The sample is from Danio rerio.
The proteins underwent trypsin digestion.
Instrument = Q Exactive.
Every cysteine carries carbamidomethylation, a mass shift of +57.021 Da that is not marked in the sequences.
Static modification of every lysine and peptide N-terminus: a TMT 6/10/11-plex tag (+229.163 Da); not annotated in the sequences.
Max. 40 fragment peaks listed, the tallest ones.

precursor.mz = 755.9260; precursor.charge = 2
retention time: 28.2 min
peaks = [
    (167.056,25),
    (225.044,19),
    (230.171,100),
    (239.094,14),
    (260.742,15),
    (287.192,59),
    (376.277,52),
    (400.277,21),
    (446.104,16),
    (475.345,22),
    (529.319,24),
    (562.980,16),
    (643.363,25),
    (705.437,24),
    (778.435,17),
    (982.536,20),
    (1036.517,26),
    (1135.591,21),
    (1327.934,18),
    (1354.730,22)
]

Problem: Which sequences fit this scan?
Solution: {"GLENYTEVK": "very strong, 99%"}

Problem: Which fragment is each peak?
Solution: [(230.171, "cleaved tag"), (287.192, "b1"), (376.277, "y1"), (1036.517, "b7"), (643.363, "b4"), (529.319, "b3"), (705.437, "y4"), (475.345, "y2"), (400.277, "b2"), (1135.591, "b8"), (982.536, "y6")]